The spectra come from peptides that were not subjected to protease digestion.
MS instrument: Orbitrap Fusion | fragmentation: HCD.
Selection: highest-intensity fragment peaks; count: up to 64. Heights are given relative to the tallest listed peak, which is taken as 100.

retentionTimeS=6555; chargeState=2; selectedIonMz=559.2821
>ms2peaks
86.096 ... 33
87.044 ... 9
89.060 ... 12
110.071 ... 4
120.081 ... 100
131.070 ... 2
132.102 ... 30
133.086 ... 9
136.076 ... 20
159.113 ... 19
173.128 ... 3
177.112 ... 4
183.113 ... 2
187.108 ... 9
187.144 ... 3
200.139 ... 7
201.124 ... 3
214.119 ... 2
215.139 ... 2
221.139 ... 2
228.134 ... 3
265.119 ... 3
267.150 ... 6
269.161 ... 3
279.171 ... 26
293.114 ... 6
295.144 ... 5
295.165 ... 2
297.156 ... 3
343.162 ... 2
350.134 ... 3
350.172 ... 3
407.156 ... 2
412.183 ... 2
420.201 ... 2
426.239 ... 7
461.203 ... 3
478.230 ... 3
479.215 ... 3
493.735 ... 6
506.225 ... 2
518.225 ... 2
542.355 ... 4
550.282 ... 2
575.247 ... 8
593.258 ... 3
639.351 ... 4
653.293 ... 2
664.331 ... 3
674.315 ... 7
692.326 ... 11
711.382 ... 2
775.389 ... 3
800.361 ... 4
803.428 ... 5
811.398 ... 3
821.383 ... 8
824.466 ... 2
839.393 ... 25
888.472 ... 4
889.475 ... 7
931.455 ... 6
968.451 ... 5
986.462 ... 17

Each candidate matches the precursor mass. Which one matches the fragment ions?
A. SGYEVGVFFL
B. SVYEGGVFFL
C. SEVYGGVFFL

B, which is SVYEGGVFFL.

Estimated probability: 99%
Annotated peaks: 86.096 -> immonium L/I, 120.081 -> immonium F, 132.102 -> y1+, 136.076 -> immonium Y, 159.113 -> a2+, 187.108 -> b2+, 214.119 -> int. GGV, 265.119 -> int. YE-CO, 267.150 -> int. FF-CO, 279.171 -> y2+, 293.114 -> int. YE, 295.144 -> int. FF, 343.162 -> int. EGGV, 350.134 -> int. YEG, 350.172 -> b3+, 407.156 -> int. YEGG, 426.239 -> y3+, 461.203 -> b4-H2O+, 479.215 -> b4+, 518.225 -> b5-H2O+, 550.282 -> prec-H2O++, 575.247 -> b6-H2O+, 593.258 -> b6+, 639.351 -> y6+, 664.331 -> a7+, 674.315 -> b7-H2O+, 692.326 -> b7+, 811.398 -> a8+, 821.383 -> b8-H2O+, 839.393 -> b8+, 931.455 -> y8+, 968.451 -> b9-H2O+, 986.462 -> b9+